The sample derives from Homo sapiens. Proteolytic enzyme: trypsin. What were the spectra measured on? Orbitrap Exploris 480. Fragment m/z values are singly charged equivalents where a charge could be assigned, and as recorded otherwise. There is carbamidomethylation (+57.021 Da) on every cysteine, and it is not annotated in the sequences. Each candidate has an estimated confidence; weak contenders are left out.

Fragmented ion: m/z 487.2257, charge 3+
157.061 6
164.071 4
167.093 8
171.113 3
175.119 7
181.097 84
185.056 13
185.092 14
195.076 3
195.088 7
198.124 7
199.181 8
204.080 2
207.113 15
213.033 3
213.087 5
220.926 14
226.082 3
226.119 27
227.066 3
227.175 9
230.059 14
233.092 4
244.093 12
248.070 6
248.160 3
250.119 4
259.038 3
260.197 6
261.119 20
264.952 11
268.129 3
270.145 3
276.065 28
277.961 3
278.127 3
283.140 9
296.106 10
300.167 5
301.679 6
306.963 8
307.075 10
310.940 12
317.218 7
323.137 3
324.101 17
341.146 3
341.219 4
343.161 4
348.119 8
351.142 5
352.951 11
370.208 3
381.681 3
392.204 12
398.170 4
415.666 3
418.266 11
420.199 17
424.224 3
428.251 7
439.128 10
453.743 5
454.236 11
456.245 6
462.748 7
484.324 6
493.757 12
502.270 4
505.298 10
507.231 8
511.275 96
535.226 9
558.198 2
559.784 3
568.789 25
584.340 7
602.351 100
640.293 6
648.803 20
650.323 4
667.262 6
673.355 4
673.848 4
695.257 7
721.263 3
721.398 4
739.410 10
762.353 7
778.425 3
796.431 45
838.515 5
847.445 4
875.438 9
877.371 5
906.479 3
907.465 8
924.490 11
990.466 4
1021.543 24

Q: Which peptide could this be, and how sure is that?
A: YCDPQGHPSTGLK [99%]

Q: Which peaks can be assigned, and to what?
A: 167.093 is internal GH-CO, 171.113 is internal GL, 185.092 is internal PS, 195.088 is internal GH, 198.124 is internal PQ-CO, 213.087 is internal DP, 226.119 is internal PQ, 248.070 is internal CD-CO, 260.197 is y2, 276.065 is internal CD, 283.140 is internal PQG, 296.106 is a2, 301.679 is y6^2, 317.218 is y3, 324.101 is b2, 341.146 is internal DPQ, 343.161 is internal PSTG, 370.208 is y7^2, 398.170 is internal DPQG, 418.266 is y4, 420.199 is internal PQGH, 439.128 is b3, 453.743 is y9-H2O^2, 454.236 is y9-NH3^2, 456.245 is internal PSTGL, 462.748 is y9^2, 502.270 is y10-H2O^2, 505.298 is y5, 511.275 is y10^2, 559.784 is y11-H2O^2, 568.789 is y11^2, 584.340 is y6-H2O, 602.351 is y6, 640.293 is y12-NH3^2, 648.803 is y12^2, 721.263 is b6, 721.398 is y7-H2O, 739.410 is y7, 778.425 is y8-H2O, 796.431 is y8, 906.479 is y9-H2O, 907.465 is y9-NH3, 924.490 is y9, 1021.543 is y10

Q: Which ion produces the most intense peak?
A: The annotation at m/z 602.351 is y6, which stands for the last 6 residues (PSTGLK), charge 1+.

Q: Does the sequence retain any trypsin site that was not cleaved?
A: No, none.

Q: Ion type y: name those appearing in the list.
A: y2, y3, y4, y5, y6, y7, y8, y9, y10, y11 and y12.

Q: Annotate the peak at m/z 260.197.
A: mz=260.197; ion=y2; description=the last 2 residues (LK), charge 1+